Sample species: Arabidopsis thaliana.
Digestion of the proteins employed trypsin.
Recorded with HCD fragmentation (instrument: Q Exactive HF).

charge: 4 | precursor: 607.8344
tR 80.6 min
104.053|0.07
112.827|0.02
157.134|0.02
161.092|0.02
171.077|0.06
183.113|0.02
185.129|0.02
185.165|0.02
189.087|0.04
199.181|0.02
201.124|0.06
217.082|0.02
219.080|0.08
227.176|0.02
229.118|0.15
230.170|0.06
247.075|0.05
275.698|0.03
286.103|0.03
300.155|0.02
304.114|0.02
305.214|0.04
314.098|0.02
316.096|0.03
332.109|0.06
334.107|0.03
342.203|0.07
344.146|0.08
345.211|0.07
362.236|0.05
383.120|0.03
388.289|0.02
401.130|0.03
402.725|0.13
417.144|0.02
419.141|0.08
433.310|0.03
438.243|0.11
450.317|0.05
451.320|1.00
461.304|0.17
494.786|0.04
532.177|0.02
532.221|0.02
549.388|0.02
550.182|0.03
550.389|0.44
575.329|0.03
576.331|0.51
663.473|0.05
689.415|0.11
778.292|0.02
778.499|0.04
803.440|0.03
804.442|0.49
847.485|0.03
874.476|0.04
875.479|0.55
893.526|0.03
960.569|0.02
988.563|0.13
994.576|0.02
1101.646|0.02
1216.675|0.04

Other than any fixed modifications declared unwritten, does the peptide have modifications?
Yes; a TMTpro tag on the N-terminus and a TMTpro tag on K17.

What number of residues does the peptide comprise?
Number of residues: 17.

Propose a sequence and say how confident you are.
(+304.21)-GVDLDALLDMSTDDLVK(+304.21) (99%)

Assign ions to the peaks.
{"y1": 451.320, "y2": 550.389, "y2^2+": 275.698, "y3": 663.473, "y4": 778.499, "y5": 893.526, "y6": 994.576, "b1": 362.236, "b2": 461.304, "b3": 576.331, "b4": 689.415, "b5": 804.442, "b6": 875.479, "b7": 988.563, "b8": 1101.646, "b9": 1216.675, "a2": 433.310, "a6": 847.485, "a7": 960.569, "int. AL-CO": 157.134, "int. ST-CO": 161.092, "int. ST-H2O": 171.077, "int. AL": 185.129, "int. ST": 189.087, "int. LL-CO": 199.181, "int. DL-CO": 201.124, "int. TD": 217.082, "int. MS": 219.080, "int. LL": 227.176, "int. DL": 229.118, "int. DM": 247.075, "int. STD-H2O": 286.103, "int. LDA": 300.155, "int. STD": 304.114, "int. TDD-H2O": 314.098, "int. DMS-H2O": 316.096, "int. TDD": 332.109, "int. DMS": 334.107, "int. LLD": 342.203, "int. DLD": 344.146, "int. STDD": 419.141, "M immonium": 104.053, "cleaved tag": 305.214}

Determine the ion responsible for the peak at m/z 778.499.
What appears at m/z 778.499 is y4, namely the last 4 residues (DLVK), charge 1+.

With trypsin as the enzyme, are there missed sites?
No site was missed.